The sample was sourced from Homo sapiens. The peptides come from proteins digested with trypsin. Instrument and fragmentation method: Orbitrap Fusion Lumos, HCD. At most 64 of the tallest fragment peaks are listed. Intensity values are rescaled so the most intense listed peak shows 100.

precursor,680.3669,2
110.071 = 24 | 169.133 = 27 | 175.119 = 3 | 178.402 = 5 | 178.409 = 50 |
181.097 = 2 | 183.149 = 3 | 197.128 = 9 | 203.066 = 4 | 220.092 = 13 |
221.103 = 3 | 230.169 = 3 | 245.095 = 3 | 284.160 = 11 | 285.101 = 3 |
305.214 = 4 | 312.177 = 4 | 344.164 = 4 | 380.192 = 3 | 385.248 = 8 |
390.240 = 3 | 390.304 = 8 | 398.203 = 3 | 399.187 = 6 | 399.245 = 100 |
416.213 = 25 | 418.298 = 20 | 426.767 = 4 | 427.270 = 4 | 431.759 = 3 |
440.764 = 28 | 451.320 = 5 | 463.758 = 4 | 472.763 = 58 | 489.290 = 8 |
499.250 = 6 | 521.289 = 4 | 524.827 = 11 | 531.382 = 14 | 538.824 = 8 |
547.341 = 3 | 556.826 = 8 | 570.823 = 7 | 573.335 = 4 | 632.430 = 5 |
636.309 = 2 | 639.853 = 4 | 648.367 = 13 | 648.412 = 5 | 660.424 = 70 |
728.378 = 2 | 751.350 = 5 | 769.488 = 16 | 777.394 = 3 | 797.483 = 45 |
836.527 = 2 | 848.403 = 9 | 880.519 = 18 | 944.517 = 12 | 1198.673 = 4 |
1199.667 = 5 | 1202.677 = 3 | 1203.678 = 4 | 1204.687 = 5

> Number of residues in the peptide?
9 amino acid residues.

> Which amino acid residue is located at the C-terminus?
Asparagine [N].

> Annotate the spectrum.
{"220.092": "y(2)", "416.213": "y(4)", "418.298": "b(1)", "531.382": "b(2)", "660.424": "b(3)", "797.483": "b(4)", "399.245": "b(4)²⁺", "944.517": "b(5)", "472.763": "b(5)²⁺", "521.289": "b(6)²⁺", "570.823": "b(7)²⁺", "203.066": "y(2)-NH3", "398.203": "y(4)-H2O", "399.187": "y(4)-NH3", "499.250": "y(5)-CH4SO", "636.309": "y(6)-CH4SO", "390.240": "b(4)-H2O²⁺", "880.519": "b(5)-CH4SO", "463.758": "b(5)-H2O²⁺", "390.304": "a(1)", "632.430": "a(3)", "769.488": "a(4)", "648.367": "prec-CH4SO²⁺", "169.133": "internal PV-CO", "197.128": "internal PV", "245.095": "internal M[+15.9949]P", "284.160": "internal PVS", "285.101": "internal HM[+15.9949]", "344.164": "internal M[+15.9949]PV", "380.192": "internal LEH", "110.071": "immonium H", "305.214": "intact tag"}

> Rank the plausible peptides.
- [+304.2071]-ILEHM[+15.9949]PVSN (99%)

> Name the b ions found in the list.
b1, b2, b3, b4, b5, b6 and b7.

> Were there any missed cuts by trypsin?
Count: 0.

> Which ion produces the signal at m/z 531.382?
For m/z 531.382, the assignment is b(2): the first 2 residues (IL), charge 1+.

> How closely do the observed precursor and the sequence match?
Expected m/z 680.3667; deviation +0.3 ppm.